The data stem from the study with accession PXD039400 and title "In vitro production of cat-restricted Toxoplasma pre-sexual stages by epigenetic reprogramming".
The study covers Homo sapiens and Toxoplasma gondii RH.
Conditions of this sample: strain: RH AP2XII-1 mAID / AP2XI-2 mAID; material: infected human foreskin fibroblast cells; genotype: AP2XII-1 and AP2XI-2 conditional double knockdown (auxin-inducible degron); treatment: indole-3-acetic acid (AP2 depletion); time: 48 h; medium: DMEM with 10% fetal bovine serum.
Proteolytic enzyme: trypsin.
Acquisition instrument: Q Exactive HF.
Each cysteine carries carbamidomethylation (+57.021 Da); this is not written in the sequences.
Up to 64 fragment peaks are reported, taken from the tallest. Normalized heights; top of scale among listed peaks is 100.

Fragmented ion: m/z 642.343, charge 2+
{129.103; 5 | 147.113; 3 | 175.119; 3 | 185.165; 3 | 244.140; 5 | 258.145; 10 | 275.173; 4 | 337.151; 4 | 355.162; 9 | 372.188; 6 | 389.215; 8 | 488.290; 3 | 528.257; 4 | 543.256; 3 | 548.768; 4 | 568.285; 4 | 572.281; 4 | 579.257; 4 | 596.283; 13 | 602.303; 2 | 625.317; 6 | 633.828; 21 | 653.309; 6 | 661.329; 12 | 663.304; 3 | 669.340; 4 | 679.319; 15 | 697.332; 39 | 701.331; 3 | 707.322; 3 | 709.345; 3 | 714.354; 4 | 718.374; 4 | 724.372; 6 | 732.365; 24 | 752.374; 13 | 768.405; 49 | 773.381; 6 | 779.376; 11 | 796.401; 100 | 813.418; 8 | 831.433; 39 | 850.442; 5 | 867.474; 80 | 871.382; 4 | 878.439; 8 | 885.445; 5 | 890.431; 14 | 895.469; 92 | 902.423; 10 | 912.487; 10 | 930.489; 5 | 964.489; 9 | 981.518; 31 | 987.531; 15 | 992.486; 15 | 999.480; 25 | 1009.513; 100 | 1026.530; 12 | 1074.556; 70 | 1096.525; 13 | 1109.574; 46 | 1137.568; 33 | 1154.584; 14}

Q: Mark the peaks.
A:
129.103	y1-H2O
147.113	y1
258.145	y2-NH3
275.173	y2
372.188	y3-NH3
389.215	y3
579.257	b4-NH3
596.283	b4
633.828	parent-NH3++
669.340	a5
679.319	b5-H2O
697.332	b5
768.405	a6
779.376	b6-NH3
796.401	b6
867.474	a7
878.439	b7-NH3
895.469	b7
981.518	a8
992.486	b8-NH3
1009.513	b8
1109.574	y9-H2O
1137.568	b9

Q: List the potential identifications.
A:
  RFYETVVNQK, 99%

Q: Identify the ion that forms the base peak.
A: The annotation at m/z 1009.513 is b8, which stands for the first 8 residues (RFYETVVN), charge 1+.